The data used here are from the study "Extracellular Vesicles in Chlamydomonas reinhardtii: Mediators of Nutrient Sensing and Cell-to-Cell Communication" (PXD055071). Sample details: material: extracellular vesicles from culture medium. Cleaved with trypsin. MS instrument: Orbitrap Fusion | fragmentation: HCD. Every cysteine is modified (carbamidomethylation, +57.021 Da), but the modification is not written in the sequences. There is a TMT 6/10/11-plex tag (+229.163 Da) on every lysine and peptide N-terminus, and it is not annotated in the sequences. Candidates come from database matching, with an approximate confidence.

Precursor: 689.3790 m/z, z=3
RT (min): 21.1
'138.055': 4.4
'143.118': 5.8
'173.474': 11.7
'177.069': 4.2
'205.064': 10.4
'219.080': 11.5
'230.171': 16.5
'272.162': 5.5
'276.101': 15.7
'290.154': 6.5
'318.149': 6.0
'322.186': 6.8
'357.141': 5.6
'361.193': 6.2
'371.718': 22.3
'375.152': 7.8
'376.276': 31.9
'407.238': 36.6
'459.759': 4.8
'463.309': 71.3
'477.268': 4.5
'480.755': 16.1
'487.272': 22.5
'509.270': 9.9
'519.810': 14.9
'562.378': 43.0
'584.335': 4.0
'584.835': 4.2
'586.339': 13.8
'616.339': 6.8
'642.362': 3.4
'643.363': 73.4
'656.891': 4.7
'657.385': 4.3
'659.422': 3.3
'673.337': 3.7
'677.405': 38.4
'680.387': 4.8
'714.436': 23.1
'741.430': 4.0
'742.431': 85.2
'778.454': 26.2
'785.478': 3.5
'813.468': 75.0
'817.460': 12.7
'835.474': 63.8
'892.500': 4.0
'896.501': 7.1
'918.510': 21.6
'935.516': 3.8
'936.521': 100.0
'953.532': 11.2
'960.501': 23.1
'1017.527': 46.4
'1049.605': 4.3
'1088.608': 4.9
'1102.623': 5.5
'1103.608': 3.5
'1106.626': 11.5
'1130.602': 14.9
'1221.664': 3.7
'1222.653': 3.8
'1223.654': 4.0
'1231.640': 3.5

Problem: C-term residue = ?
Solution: Lysine (K)

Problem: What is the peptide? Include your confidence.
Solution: AADVGVAM[+15.9949]GITGTDVSK
Chance of being right: 99%

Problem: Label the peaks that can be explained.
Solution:
m/z 376.28: y1
m/z 463.31: y2
m/z 562.38: y3
m/z 677.41: y4
m/z 778.45: y5
m/z 835.47: y6
m/z 936.52: y7
m/z 1049.61: y8
m/z 1106.63: y9
m/z 487.27: b3
m/z 586.34: b4
m/z 643.36: b5
m/z 742.43: b6
m/z 813.47: b7
m/z 960.50: b8
m/z 1017.53: b9
m/z 1130.60: b10
m/z 817.46: y6-H2O
m/z 918.51: y7-H2O
m/z 459.76: y7-H2O(2+)
m/z 1088.61: y9-H2O
m/z 896.50: b8-CH4SO
m/z 953.53: b9-CH4SO
m/z 714.44: a6
m/z 785.48: a7
m/z 177.07: internal M[+15.9949]G-CO
m/z 205.06: internal M[+15.9949]G
m/z 219.08: internal AM[+15.9949]
m/z 272.16: internal GIT
m/z 276.10: internal AM[+15.9949]G
m/z 318.15: internal VAM[+15.9949]
m/z 375.15: internal TGTD
m/z 230.17: tag ion

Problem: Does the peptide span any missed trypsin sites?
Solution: None.

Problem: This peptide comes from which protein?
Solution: Cation-transporting P-type ATPase N-terminal domain-containing protein (CHLRE_09g410100v5, A0A2K3DFJ0), residues 827 to 843 (not unique: other genes encoding it, 1).

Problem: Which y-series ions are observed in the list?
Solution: y1, y2, y3, y4, y5, y6, y7, y8 and y9.